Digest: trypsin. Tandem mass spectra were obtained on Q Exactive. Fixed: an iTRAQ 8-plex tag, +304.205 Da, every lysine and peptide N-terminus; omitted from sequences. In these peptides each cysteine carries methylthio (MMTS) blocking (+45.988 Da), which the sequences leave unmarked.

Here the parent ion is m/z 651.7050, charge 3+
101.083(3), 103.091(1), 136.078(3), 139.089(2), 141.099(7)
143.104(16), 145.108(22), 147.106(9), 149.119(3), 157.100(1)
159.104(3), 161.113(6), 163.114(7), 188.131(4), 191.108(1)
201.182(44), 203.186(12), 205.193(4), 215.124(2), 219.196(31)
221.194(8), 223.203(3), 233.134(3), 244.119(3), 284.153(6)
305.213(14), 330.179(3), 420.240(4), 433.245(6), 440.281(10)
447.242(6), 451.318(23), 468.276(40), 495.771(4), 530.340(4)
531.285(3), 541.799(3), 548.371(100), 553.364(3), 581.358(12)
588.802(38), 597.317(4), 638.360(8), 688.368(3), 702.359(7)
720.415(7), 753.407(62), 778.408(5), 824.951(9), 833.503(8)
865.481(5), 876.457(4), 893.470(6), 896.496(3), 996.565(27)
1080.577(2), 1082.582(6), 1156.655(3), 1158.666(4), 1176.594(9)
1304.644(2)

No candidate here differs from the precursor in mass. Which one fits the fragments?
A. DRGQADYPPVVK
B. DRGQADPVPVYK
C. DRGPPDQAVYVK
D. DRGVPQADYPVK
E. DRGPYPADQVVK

Selected: E, DRGPYPADQVVK.

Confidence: 99%
What each peak is: 451.318 (y1) | 420.240 (b1) | 893.470 (b5) | 447.242 (b5++) | 495.771 (b6++) | 531.285 (b7++) | 1176.594 (b8) | 588.802 (b8++) | 1304.644 (b9) | 702.359 (b10++) | 876.457 (b5-NH3) | 865.481 (a5) | 136.078 (immonium Y) | 305.213 (whole tag)